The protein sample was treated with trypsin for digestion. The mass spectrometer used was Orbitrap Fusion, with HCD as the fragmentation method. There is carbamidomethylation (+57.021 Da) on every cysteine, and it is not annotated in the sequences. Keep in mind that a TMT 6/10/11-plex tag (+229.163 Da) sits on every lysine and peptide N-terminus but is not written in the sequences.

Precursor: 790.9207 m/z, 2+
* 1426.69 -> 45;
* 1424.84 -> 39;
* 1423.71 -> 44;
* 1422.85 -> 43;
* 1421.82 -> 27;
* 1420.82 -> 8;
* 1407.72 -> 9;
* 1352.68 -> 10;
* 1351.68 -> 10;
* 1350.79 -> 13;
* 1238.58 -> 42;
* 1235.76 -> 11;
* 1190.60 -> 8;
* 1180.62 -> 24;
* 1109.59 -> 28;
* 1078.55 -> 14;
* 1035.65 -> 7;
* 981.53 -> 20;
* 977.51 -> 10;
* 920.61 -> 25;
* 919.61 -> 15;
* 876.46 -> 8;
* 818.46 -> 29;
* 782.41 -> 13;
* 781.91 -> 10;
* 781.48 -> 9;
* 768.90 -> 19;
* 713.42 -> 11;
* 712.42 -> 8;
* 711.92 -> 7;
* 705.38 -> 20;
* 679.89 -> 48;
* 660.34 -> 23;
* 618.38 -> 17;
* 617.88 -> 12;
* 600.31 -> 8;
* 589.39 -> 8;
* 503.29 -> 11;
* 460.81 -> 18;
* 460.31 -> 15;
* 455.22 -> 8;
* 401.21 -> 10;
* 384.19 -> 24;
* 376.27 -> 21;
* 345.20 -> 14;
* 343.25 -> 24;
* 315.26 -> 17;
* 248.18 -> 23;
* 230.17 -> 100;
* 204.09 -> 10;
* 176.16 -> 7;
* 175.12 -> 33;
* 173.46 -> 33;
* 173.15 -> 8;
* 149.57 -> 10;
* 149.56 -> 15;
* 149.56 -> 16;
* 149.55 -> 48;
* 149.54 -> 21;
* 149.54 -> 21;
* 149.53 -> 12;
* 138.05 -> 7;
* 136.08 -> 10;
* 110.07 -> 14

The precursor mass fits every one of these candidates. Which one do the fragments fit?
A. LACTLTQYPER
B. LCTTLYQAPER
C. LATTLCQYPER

B, sequence LCTTLYQAPER.

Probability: 0.99
What each peak is:
m/z 136.08: immonium Y
m/z 175.12: y1
m/z 230.17: intact tag
m/z 315.26: a1
m/z 343.25: b1
m/z 384.19: y3-NH3
m/z 401.21: y3
m/z 455.22: y4-NH3
m/z 503.29: b2
m/z 600.31: y5
m/z 705.38: b4
m/z 781.91: p-H2O^2
m/z 782.41: p-NH3^2
m/z 818.46: b5
m/z 876.46: y7
m/z 977.51: y8
m/z 981.53: b6
m/z 1078.55: y9
m/z 1109.59: b7
m/z 1180.62: b8
m/z 1238.58: y10